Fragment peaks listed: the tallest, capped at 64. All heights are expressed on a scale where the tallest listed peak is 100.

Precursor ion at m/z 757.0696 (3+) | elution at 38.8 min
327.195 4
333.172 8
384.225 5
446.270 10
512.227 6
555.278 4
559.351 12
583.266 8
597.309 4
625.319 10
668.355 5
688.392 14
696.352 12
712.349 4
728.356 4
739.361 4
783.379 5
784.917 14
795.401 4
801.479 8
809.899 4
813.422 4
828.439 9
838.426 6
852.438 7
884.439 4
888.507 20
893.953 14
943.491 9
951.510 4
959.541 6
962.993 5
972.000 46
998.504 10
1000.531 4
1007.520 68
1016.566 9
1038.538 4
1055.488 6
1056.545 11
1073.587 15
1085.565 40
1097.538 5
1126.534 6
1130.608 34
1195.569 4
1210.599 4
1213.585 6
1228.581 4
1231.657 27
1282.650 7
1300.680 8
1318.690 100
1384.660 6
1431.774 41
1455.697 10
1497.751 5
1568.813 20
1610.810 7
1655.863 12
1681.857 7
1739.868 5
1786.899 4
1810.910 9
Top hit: VGVAGVMSHISTGGGASLELLEGK - near certain
Modified residues: none
Elemental formula: C97H165N27O33S
Backbone bonds with an ion: 18 of 23
Matched peaks: b5 (384.23), y5 (559.35), y6 (688.39), y16^2 (784.92), y7 (801.48), y17^2 (828.44), b9 (838.43), y8 (888.51), y18^2 (893.95), y19^2 (943.49), b10 (951.51), y9 (959.54), y20-H2O^2 (962.99), y20^2 (972.00), y21^2 (1007.52), y10 (1016.57), b11 (1038.54), y11 (1073.59), y23^2 (1085.57), y12 (1130.61), y13 (1231.66), y14-H2O (1300.68), y14 (1318.69), y15 (1431.77), y17 (1655.86), y18 (1786.90)

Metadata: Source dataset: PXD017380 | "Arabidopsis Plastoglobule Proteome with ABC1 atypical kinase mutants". Sample source (organism): Arabidopsis thaliana. Sample details: strain: Col-0; time: 2.5 weeks growth; medium: soil, 16 hour photoperiod. Enzyme used for proteolysis: trypsin. The mass spectrometer was Q Exactive.